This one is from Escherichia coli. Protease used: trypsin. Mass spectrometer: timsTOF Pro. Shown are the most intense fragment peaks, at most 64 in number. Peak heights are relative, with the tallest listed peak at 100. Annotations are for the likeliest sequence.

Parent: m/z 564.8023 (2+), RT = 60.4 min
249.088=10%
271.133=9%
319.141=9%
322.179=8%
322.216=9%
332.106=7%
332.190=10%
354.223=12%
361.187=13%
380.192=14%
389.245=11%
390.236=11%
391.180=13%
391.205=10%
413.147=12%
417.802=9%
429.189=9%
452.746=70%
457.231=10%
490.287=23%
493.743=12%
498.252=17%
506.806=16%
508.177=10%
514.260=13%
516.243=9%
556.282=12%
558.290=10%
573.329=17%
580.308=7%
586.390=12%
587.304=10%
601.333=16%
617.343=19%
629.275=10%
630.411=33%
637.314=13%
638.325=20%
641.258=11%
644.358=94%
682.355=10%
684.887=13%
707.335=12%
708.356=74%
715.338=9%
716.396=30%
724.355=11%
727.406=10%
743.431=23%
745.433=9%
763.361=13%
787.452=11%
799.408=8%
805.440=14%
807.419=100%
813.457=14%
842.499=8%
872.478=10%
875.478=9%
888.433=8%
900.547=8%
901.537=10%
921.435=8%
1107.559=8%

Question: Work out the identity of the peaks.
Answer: 322.179 = b3, 389.245 = y3, 452.746 = y8^2+, 490.287 = y4, 556.282 = precursor-NH3^2+, 637.314 = y5, 644.358 = y6-CH4SO, 708.356 = y6, 743.431 = y7-CH4SO, 807.419 = y7

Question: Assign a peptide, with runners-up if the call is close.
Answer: (-17.03)-QIPVAM(+15.99)TLEK (prob. 0.99)